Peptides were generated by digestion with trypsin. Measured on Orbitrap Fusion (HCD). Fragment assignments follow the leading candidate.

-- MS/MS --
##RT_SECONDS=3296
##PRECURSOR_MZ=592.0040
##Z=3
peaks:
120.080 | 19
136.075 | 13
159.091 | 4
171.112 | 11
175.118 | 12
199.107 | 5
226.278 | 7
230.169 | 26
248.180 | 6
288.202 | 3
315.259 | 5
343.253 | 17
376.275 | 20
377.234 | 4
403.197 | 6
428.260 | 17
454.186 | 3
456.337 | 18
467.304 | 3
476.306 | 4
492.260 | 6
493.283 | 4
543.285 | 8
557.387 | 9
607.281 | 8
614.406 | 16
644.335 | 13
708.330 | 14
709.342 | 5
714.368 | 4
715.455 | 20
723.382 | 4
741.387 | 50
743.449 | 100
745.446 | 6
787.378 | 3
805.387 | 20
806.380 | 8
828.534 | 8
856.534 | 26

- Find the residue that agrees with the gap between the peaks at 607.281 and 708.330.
  The match is threonine (T): gap 101.049, residue mass 101.048.

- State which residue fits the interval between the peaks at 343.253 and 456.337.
  The residue mass of leucine or isoleucine (L/I) is 113.084, which matches the gap of 113.084.

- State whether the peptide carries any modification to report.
  Yes, as follows: a TMT 6/10/11-plex tag on the N-terminus and oxidation on M12.

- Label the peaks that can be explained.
  171.11 PT-CO internal
175.12 y1
199.11 PT internal
230.17 whole tag
288.20 y2
315.26 a1
343.25 b1
403.20 y7++
428.26 y4-CH4SO
456.34 b2
492.26 y4
543.29 y5-CH4SO
557.39 b3
607.28 y5
614.41 b4
644.34 y6-CH4SO
708.33 y6
715.46 a5
741.39 y7-CH4SO
743.45 b5
787.38 y7-H2O
805.39 y7
828.53 a6
856.53 b6

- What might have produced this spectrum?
  (tmt)-LLTGELLPTDGM(ox)IR
Confidence in the match: secure, 99%